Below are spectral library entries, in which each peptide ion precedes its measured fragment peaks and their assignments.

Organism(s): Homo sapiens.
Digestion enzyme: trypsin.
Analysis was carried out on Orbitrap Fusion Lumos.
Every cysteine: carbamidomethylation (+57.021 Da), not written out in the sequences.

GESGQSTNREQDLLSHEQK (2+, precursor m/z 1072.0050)
Mz=1289.54 | relInt=100.0 | id=b12
Mz=1063.50 | relInt=91.9 | id=precursor-NH3 2+
Mz=628.31 | relInt=84.9 | id=y5
Mz=110.07 | relInt=78.2 | id=imm. H
Mz=934.93 | relInt=67.8 | id=b17 2+
Mz=386.20 | relInt=66.5 | id=y3-H2O
Mz=541.27 | relInt=64.3 | id=y4
Mz=998.96 | relInt=48.2 | id=b18 2+
Mz=1515.71 | relInt=47.3 | id=b14
Mz=1063.01 | relInt=46.2 | id=precursor-H2O 2+
Mz=854.48 | relInt=44.2 | id=y7
Mz=258.15 | relInt=36.2 | id=y2-NH3
Mz=404.22 | relInt=35.7 | id=y3
Mz=354.14 | relInt=35.5 | id=internal SHE
Mz=1602.74 | relInt=32.8 | id=b15
Mz=225.10 | relInt=32.7 | id=internal SH
Mz=267.11 | relInt=32.1 | id=internal HE
Mz=275.17 | relInt=31.7 | id=y2
Mz=870.40 | relInt=26.1 | id=b16 2+
Mz=1007.96 | relInt=25.6
Mz=257.16 | relInt=25.3 | id=y2-H2O
Mz=1402.62 | relInt=24.8 | id=b13
Mz=1487.71 | relInt=23.9 | id=a14
Mz=978.98 | relInt=23.8 | id=y17 2+
Mz=741.39 | relInt=23.8 | id=y6
Mz=1054.49 | relInt=22.3
Mz=861.40 | relInt=21.9 | id=b16-H2O 2+
Mz=1584.73 | relInt=21.8 | id=b15-H2O
Mz=856.40 | relInt=21.5
Mz=482.20 | relInt=19.3 | id=internal SHEQ
Mz=920.93 | relInt=18.1
Mz=926.42 | relInt=18.0 | id=b17-NH3 2+
Mz=129.10 | relInt=17.1 | id=y1-H2O
Mz=917.41 | relInt=15.8 | id=b9
Mz=1046.46 | relInt=15.8 | id=b10
Mz=943.44 | relInt=15.1
Mz=990.45 | relInt=13.8 | id=b18-NH3 2+
Mz=197.10 | relInt=13.6 | id=internal SH-CO
Mz=1174.51 | relInt=13.5 | id=b11
Mz=970.48 | relInt=13.4
Mz=1739.80 | relInt=13.3 | id=b16
Mz=395.17 | relInt=13.0 | id=internal HEQ
Mz=377.16 | relInt=12.9 | id=internal HEQ-H2O
Mz=369.18 | relInt=11.5
Mz=147.11 | relInt=11.4 | id=y1
Mz=925.92 | relInt=11.1 | id=b17-H2O 2+
Mz=593.27 | relInt=10.2
Mz=847.40 | relInt=9.6
Mz=969.50 | relInt=9.4 | id=y8
Mz=240.13 | relInt=9.3
Mz=580.31 | relInt=9.3
Mz=273.12 | relInt=9.3 | id=internal SGQ
Mz=610.30 | relInt=9.1 | id=y5-H2O
Mz=1574.74 | relInt=9.0 | id=a15
Mz=523.26 | relInt=9.0 | id=y4-H2O
Mz=413.18 | relInt=9.0
Mz=467.23 | relInt=8.9 | id=internal LSHE
Mz=645.27 | relInt=8.8 | id=b12 2+
Mz=1054.00 | relInt=8.8
Mz=187.07 | relInt=8.7 | id=b2
Mz=611.29 | relInt=8.7 | id=y5-NH3
Mz=989.95 | relInt=8.7 | id=b18-H2O 2+
Mz=258.11 | relInt=8.0 | id=internal EQ
Mz=500.21 | relInt=8.0
Probability correct: 0.99